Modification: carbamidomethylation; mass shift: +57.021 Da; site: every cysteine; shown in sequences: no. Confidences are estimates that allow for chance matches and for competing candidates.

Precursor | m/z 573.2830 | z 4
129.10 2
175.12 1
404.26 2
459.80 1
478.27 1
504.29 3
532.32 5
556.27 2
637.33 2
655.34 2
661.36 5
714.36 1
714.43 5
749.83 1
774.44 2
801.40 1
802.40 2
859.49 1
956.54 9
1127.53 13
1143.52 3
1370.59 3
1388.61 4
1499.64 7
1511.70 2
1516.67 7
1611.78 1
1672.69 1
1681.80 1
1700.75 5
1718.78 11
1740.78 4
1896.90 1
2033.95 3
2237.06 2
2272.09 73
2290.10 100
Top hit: QKHSQAVEELAEQLEQTKR and a calcium ion in place of two protons (+37.947 Da), position not fixed by the fragments, probability 90%
Taxon: Homo sapiens
What each peak is:
ion	m/z
y1 +R	175.12
y3 +TK	404.26
y4 +Q	532.32
y5 +E	661.36
y6 +L	774.44
y12	1511.70
y14 +AV	1681.80
y16 +SQ	1896.90
y17 +H	2033.95
b12	1388.61
b13 +Q	1516.67
b12-H2O	1370.59
b13-NH3	1499.64
b13-H2O++	749.83
b15-H2O	1740.78
parent	2290.10

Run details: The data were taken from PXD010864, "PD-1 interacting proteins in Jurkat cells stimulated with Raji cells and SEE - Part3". The material is from Homo sapiens. Affinity purification-mass spectrometry of Twin-Strep-tagged PD-1 expressed in Jurkat T cells to define the PD-1 interactome after contact with Raji B cells, with or without PD-L1 and the superantigen SEE. Cells were lysed before or 2 and 5 min after contact, with untagged PD-1 Jurkat cells as specificity controls, in three biological replicates. The runs here are peak lists from data-dependent runs used for spectral library building. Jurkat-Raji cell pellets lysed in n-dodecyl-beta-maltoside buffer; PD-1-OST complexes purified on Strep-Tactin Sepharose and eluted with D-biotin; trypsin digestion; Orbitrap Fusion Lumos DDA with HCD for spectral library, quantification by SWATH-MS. Recorded for this sample: strain: Jurkat T cells with Raji B cells; material: cell lysate; extract: Strep-Tactin affinity purification of PD-1 complexes. Protein digestion was performed with trypsin. The peptides were measured on Orbitrap Fusion Lumos. Where isotope peaks gave a fragment's charge, it was converted to its singly charged m/z.